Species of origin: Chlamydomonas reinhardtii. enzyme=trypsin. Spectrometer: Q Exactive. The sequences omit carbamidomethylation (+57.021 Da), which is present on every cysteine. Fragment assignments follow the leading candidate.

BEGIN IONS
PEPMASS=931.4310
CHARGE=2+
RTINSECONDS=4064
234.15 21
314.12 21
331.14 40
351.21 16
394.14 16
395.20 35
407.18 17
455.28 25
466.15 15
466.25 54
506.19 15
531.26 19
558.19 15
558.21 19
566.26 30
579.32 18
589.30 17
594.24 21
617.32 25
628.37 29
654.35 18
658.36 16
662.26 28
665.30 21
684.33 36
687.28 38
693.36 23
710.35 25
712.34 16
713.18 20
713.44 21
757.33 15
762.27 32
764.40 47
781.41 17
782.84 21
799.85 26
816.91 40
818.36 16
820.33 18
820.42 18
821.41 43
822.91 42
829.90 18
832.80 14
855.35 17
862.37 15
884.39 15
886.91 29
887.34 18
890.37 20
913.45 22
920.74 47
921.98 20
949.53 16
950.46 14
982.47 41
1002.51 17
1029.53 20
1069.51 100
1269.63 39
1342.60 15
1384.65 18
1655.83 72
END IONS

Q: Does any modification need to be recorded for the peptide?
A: No modification to report.

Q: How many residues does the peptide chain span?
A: The peptide has 17 residues.

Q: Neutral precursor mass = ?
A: Take the m/z, subtract 1.00728, multiply what remains by 2, and you get 1860.847 Da.

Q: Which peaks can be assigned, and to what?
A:
b3-NH3+ 314.12
b3+ 331.14
int(MFD) 394.14
y3+ 395.20
y5+ 579.32
b6-H2O+ 662.26
y13-NH3++ 684.33
y6+ 693.36
y7+ 764.40
b8-H2O+ 862.37
y16-H2O++ 886.91
y9+ 982.47
y10+ 1069.51
y12+ 1269.63
y13+ 1384.65

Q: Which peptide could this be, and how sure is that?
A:
#1 AQMFDSLSSMANIAGYR (near certain, 99%)